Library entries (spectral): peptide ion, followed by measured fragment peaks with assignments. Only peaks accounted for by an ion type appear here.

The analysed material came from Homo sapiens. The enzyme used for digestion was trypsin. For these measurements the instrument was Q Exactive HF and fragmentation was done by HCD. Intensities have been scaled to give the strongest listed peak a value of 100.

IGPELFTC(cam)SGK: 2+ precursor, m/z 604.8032
84.045;16% immonium E-H2O
84.081;13% immonium K-NH3
86.097;100% immonium L/I
102.055;9% immonium E
120.081;36% immonium F
127.087;9% internal GP-CO
129.102;25% y1-H2O
147.113;7% y1
155.081;16% internal GP
199.108;13% internal PE-CO
227.102;20% internal PE
284.124;12% internal GPE
340.187;8% internal PEL
451.195;8% y4
519.751;14% y9++
552.243;14% y5
699.312;23% y6
812.395;21% y7
941.436;12% y8
1095.513;9% y10
Assignment confidence: 0.99

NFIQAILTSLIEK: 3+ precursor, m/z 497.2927
120.082;35% immonium F
129.102;22% y1-H2O
234.123;100% a2
243.132;26% internal IE
258.144;27% y2-H2O
262.118;70% b2
284.161;37% internal LTS-H2O
302.171;32% internal LTS
375.202;34% b3
389.239;25% y3
574.295;81% b5
589.354;24% y5
690.397;75% y6
803.481;65% y7
Assignment confidence: 0.99

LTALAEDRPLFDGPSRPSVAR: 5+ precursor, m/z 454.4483
158.092;4% y1-NH3
173.092;4% internal TA
175.119;20% y1
187.144;12% a2
197.129;20% b2-H2O
215.139;8% b2
268.166;26% b3-H2O
286.176;11% b3
290.503;11% y8+++
386.725;37% y7++
426.737;4% b8-H2O++
435.251;43% y8++
463.762;100% y9++
512.270;15% y10-H2O++
521.278;27% y10++
529.309;36% y5
600.316;9% y16+++
623.988;14% y17+++
755.418;10% y7-NH3
870.469;4% b8
Assignment confidence: 0.99